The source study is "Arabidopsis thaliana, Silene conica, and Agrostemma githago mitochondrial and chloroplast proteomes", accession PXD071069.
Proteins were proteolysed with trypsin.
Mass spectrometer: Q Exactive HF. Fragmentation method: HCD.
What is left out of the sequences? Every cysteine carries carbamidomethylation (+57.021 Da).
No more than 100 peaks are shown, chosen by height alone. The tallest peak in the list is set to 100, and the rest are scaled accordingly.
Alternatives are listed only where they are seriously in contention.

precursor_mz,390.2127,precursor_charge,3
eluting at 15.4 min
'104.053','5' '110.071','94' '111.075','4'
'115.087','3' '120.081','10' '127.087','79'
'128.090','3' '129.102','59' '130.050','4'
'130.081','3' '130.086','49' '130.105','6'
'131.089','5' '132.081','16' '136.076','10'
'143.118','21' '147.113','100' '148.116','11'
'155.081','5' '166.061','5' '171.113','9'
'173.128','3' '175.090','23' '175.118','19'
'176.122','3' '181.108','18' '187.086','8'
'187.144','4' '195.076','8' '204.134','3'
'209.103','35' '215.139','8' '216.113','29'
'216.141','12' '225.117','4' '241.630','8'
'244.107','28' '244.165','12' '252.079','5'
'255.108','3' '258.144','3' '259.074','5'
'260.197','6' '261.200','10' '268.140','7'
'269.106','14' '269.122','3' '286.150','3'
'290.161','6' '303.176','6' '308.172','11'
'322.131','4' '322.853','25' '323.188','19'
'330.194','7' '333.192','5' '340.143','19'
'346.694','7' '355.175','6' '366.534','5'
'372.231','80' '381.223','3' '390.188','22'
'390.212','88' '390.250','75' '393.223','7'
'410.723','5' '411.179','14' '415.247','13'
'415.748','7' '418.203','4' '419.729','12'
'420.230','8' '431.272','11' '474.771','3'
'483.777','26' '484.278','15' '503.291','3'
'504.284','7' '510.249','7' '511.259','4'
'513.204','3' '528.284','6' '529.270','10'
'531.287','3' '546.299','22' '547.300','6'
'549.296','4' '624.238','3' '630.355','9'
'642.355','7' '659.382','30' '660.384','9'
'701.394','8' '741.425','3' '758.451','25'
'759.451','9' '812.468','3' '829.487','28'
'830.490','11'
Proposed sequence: AMHAVIDRQK
Estimated confidence: near certain
Monoisotopic mass: 1167.6183 Da | Error: -1.7 ppm | Backbone bonds with an ion: 8 of 9 | Precursor neutral mass: 1167.616 Da
Assigned peaks:
y1	147.113
immonium H	110.071
p(3+)	390.212
y1-18	129.102
y1-17	130.086
internal HA	209.103
y5	659.382
y7	829.487
y8(2+)	483.777
y6	758.451
y8(3+)	322.853
a2	175.090
y4	546.299
internal AV-28	143.118
b3	340.143
y8(3+) M+1	323.188
internal HA-28	181.108
y8(2+) M+1	484.278
internal MH	269.106
b4	411.179
y7(2+)	415.247
y3(2+)	216.141
y1 M+1	148.116
y7 M+1	830.490
internal HAV	308.172
y3	431.272
y4-17	529.270
y6 M+1	759.451
y5 M+1	660.384
internal AV	171.113
b5	510.249
y5-17	642.355
y5(2+)	330.194
y7(2+) M+1	415.748
y4-18	528.284
y4 M+1	547.300
immonium M	104.053
y9(3+)	366.534
y1-17 M+1	131.089
b3-18	322.131
immonium H M+1	111.075
y9(2+)	549.296
y8-18(2+)	474.771
y2-17	258.144
y6-17	741.425
y7-17	812.468